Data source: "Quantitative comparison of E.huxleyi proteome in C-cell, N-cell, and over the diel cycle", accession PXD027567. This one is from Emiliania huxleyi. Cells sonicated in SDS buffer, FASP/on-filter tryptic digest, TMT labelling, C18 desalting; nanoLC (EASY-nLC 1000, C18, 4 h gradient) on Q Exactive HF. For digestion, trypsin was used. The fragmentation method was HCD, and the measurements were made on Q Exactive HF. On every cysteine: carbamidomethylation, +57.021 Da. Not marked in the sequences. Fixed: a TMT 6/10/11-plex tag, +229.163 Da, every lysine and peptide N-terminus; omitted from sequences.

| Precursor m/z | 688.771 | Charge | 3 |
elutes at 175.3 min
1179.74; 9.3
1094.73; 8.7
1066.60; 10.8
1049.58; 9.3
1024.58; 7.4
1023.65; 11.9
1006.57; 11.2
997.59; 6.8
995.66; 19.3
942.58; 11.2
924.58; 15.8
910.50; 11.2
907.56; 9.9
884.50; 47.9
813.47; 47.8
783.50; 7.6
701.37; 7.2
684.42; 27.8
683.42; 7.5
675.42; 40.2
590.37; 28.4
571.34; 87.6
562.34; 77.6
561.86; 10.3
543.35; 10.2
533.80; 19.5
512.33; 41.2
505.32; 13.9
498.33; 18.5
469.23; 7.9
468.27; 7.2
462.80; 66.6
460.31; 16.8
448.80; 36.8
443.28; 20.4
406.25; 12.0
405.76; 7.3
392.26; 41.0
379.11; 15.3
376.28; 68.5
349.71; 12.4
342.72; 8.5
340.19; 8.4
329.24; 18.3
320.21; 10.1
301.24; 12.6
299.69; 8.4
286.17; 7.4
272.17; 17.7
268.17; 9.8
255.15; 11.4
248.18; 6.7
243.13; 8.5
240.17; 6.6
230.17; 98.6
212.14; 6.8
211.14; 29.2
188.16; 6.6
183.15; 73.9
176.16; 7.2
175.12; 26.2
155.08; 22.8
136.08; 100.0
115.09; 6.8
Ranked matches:
* TRPNILVVGPILGEK (very high)
Calculated mass: 2063.2872 Da | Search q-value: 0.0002 | Protein match: Cytochrome f (petA, Q4G3D7) | Position in protein: 136-150 | Measured neutral mass: 2063.291 Da | Residues whose order the peaks leave open: T1-N4, P10-I11
Fragment ions:
| m/z | ion |
|---|---|
| 230.17 | cleaved tag |
| 562.34 | y3 |
| 376.28 | y1 |
| 462.80 | b6 2+ |
| 512.33 | b7 2+ |
| 675.42 | y4 |
| 590.37 | b9 2+ |
| 443.28 | y6 2+ |
| 995.66 | a7 |
| 924.58 | b6 |
| 505.32 | y2 |
| 349.71 | b4 2+ |
| 406.25 | b5 2+ |
| 1023.65 | b7 |
| 942.58 | y7 |
| 561.86 | b8 2+ |
| 907.56 | b6-NH3 |
| 268.17 | int. GPI |
| 1179.74 | b9 |